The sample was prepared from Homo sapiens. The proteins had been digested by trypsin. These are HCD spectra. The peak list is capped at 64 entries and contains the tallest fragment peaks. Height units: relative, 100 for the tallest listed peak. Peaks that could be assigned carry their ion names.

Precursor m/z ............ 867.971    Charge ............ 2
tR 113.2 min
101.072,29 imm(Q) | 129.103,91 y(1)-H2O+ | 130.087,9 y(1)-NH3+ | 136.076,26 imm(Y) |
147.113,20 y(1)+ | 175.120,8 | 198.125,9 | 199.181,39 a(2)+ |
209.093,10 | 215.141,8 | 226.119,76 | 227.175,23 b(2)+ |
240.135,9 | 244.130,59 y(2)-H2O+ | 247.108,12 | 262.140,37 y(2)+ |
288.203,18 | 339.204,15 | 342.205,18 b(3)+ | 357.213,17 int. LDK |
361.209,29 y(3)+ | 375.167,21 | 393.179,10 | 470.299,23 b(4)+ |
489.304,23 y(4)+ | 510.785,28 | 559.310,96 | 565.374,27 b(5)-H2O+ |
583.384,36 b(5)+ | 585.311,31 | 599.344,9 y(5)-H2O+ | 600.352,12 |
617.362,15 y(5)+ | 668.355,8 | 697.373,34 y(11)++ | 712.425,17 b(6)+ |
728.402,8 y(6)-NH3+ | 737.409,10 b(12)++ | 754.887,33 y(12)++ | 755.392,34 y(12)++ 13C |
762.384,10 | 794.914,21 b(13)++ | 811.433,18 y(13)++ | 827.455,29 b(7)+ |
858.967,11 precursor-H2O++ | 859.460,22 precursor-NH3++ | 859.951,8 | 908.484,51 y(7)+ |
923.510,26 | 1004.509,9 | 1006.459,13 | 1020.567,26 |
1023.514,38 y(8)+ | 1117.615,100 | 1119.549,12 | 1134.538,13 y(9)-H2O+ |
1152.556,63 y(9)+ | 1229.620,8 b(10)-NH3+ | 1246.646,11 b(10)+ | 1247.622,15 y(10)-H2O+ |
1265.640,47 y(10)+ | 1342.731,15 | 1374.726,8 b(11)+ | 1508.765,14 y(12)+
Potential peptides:
1. ILDKLEDYQQKVDK	99%
Mods: none
Intensity explained: 64%
Organism: Homo sapiens
Observed mass: 1733.927 Da
Order not fixed by the main ion series: Y8-Q9